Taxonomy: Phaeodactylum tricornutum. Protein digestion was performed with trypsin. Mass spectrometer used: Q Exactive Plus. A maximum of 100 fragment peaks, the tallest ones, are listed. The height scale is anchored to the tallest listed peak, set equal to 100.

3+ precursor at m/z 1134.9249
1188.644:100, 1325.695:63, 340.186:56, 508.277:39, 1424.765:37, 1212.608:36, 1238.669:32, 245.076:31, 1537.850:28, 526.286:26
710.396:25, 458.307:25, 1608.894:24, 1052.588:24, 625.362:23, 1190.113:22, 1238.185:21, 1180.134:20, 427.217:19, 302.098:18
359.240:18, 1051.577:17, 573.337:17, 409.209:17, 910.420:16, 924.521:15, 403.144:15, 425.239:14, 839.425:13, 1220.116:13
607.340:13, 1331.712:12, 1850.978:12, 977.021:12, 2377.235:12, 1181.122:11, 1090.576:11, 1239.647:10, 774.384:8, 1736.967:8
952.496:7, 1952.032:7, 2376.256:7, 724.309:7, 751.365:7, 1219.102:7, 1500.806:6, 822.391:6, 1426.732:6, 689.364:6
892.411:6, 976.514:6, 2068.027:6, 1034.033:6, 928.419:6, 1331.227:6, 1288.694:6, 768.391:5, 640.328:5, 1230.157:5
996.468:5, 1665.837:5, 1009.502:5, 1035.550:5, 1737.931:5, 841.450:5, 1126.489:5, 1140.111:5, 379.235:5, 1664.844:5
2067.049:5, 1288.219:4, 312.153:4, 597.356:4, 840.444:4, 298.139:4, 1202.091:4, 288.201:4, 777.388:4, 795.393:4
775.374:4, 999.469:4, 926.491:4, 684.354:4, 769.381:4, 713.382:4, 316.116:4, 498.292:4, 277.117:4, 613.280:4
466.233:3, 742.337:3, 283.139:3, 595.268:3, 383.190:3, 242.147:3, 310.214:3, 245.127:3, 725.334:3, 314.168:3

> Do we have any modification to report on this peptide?
Yes, the following: carbamidomethylation on C22.

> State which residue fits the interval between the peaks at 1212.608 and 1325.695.
The difference is 113.087, which corresponds to leucine or isoleucine (L/I), residue mass 113.084.

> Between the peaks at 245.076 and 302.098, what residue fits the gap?
The two peaks differ by 57.022; this matches glycine (G), residue mass 57.021.

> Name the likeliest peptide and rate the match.
#1 DEGTPLESVVPVLDTNQALVLC[Carbamidomethyl]QTLHDVALR - almost certain

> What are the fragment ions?
b2 245.076 | y2 288.201 | b3 302.098 | internal PVL 310.214 | internal PLE 340.186 | y3 359.240 | b4 403.144 | internal PVLD 425.239 | internal PLES 427.217 | y4 458.307 | internal PLESV 526.286 | y5 573.337 | b6-18 595.268 | b6 613.280 | internal PVLDTN 640.328 | y6 710.396 | b7-18 724.309 | b7 742.337 | b9-18 910.420 | y8 924.521 | b9 928.419 | y17(2+) 976.514 | y17(2+) 13C 977.021 | y18(2+) 1034.033 | y9-17 1035.550 | y9 1052.588 | y19(2+) 1090.576 | y20(2+) 1140.111 | y21-17(2+) 1180.134 | y21(2+) 1188.644 | y10 1212.608 | y22(2+) 1238.185 | y11 1325.695 | y24(2+) 1331.227 | y12 1424.765 | y27(2+) 1500.806 | y13 1537.850 | y14 1608.894 | y15 1736.967 | y16 1850.978 | y17 1952.032 | y18 2067.049 | y21 2376.256

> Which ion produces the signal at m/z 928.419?
m/z 928.419 is identified as b9, representing the first 9 residues (DEGTPLESV), charge 1+.

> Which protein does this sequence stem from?
Uncharacterized protein (PHATRDRAFT_50441, B7GE47), residues 105 to 135.